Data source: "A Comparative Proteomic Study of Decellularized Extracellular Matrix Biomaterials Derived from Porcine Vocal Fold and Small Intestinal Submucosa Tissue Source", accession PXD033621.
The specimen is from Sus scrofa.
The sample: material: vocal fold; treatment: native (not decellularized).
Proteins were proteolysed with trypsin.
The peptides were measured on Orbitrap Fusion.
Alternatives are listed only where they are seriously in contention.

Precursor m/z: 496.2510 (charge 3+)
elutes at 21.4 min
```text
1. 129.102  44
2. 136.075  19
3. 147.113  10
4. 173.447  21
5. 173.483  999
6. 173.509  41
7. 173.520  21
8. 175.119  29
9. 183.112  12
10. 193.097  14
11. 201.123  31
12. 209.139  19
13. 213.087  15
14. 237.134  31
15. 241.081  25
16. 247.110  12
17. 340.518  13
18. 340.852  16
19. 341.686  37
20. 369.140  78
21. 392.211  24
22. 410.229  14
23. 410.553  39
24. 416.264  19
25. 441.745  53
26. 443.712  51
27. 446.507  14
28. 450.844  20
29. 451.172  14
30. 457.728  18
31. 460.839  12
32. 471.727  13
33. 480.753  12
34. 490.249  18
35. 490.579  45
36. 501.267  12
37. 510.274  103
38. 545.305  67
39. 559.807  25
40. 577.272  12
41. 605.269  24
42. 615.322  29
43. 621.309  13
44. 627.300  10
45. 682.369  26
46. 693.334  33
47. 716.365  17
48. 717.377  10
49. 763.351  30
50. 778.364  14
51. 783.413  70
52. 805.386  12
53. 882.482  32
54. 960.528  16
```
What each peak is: y1 at 175.119; y3 at 416.264; y4 at 545.305; y5 at 682.369; y5(2+) at 341.686; y6 at 783.413; y6(2+) at 392.211; y7 at 882.482; y7(2+) at 441.745; y8(2+) at 510.274; y9(2+) at 559.807; b2 at 241.081; b3 at 369.140; b5 at 605.269; b7 at 805.386; b8(2+) at 471.727; y8-18(2+) at 501.267; y10-17(2+) at 615.322; a2 at 213.087; a5 at 577.272; p-18(3+) at 490.249; p-17(3+) at 490.579
Peptide: [Gln->pyro-Glu]-QEQVHVTHEQIR [confident, 99%]
PTMs: cyclisation to pyroglutamate on the N-terminus; Theoretical neutral mass: 1485.7324 Da; Error: -0.9 ppm; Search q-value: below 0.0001; Observed mass: 1485.731 Da